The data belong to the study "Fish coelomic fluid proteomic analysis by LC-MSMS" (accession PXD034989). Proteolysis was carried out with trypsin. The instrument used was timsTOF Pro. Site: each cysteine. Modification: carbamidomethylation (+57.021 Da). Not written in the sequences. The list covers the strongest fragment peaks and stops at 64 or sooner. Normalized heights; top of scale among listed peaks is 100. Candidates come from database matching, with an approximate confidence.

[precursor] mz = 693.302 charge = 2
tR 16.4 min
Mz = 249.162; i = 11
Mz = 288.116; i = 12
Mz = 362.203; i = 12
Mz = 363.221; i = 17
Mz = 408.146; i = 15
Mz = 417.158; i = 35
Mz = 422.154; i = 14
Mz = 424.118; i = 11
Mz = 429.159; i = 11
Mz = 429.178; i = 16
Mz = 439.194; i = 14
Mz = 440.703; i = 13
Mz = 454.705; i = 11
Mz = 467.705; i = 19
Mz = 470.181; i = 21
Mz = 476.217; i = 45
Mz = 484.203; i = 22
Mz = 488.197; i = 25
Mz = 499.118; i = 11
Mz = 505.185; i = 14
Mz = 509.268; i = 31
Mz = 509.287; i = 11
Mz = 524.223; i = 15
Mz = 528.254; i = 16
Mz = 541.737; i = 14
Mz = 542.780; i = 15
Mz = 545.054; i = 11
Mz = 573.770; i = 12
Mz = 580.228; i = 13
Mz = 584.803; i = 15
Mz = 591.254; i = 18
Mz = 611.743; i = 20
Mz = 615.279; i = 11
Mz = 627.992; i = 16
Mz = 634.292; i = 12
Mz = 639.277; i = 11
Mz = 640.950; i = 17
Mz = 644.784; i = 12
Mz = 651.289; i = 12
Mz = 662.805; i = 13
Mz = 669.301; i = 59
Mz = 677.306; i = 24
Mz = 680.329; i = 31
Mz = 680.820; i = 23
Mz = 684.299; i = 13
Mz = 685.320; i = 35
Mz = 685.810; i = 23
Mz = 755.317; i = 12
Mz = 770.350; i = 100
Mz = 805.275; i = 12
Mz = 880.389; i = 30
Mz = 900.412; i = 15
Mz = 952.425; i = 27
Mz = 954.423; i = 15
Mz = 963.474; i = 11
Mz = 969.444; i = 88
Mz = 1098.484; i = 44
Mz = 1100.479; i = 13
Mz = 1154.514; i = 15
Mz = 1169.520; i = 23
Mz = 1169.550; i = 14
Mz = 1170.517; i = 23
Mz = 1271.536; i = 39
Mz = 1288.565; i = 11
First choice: SEAEAQTCFNTK - confident, 99%
Modifications: only the fixed ones; Formula: C56H88N16O23S; Monoisotopic mass: 1384.5929 Da; Explained intensity: 46%; Backbone bonds with an ion: 8 of 11; Precursor neutral mass: 1384.589 Da
Explained peaks: 288.116 [b3], 362.203 [y3], 417.158 [b4], 440.703 [y7-H2O++], 470.181 [b5-H2O], 476.217 [y8-H2O++], 488.197 [b5], 509.268 [y4], 651.289 [y5-H2O], 669.301 [y5], 684.299 [precursor-H2O++], 770.350 [y6], 880.389 [y7-H2O], 952.425 [y8-NH3], 969.444 [y8], 1098.484 [y9], 1169.520 [y10], 1170.517 [y10 M+1]